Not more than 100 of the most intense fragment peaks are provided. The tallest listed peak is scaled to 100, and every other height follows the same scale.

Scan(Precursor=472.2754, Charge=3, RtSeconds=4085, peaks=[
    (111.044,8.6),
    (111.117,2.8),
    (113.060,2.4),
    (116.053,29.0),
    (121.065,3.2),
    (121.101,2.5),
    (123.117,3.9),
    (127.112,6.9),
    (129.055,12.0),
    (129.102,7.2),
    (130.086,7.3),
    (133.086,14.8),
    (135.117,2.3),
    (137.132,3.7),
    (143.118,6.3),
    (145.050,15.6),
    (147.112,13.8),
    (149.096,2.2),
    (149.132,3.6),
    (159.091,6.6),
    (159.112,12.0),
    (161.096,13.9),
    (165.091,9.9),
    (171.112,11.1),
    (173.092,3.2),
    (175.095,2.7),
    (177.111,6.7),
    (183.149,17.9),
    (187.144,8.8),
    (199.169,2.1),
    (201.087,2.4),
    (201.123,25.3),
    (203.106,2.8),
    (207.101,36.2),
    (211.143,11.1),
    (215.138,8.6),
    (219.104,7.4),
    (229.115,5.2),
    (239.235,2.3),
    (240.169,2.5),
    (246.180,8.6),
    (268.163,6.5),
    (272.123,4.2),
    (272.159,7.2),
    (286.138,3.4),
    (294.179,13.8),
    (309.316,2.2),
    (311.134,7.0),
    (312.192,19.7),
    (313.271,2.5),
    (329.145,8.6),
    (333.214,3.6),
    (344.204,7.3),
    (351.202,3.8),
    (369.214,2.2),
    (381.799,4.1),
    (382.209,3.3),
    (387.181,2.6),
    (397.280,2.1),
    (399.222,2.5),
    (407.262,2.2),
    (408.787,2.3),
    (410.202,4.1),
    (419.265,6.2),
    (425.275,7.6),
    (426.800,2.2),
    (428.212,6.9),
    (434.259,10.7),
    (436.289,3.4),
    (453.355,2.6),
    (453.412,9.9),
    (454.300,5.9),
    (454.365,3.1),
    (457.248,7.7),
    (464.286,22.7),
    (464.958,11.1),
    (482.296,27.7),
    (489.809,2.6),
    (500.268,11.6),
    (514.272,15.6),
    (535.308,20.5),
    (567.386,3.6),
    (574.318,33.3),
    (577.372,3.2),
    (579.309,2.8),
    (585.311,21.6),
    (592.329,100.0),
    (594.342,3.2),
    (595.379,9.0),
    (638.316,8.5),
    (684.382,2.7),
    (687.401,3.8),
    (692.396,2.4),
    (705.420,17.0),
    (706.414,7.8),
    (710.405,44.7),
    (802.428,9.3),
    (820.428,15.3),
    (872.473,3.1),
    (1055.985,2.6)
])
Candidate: PITLGIDLGTTSVK (99%)
Modified residues: none | Formula: C63H111N15O21 | Taxon: Homo sapiens | Order not fixed by the main ion series: P1-I2
Labelled peaks: y_1-H2O 129.102, y_1-NH3 130.086, internal LG-CO 143.118, y_1 147.112, internal LG 171.112, a_2 183.149, internal IT-CO 187.144, b_2 211.143, internal IT 215.138, y_2 246.180, internal TLG 272.159, internal GID 286.138, b_3-H2O 294.179, b_3 312.192, y_3 333.214, y_7-H2O²⁺ 344.204, a_4 397.280, internal LGID 399.222, b_4-H2O 407.262, b_4 425.275, y_4 434.259, a_5 454.300, b_5-H2O 464.286, b_5 482.296, y_5 535.308, a_6 567.386, y_6-H2O 574.318, b_6-H2O 577.372, y_6 592.329, b_6 595.379, y_7-H2O 687.401, b_7-H2O 692.396, y_7 705.420, b_7 710.405, y_8-H2O 802.428

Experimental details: The material is from Homo sapiens. The protein sample was treated with trypsin for digestion. MS2 fragmentation method: HCD.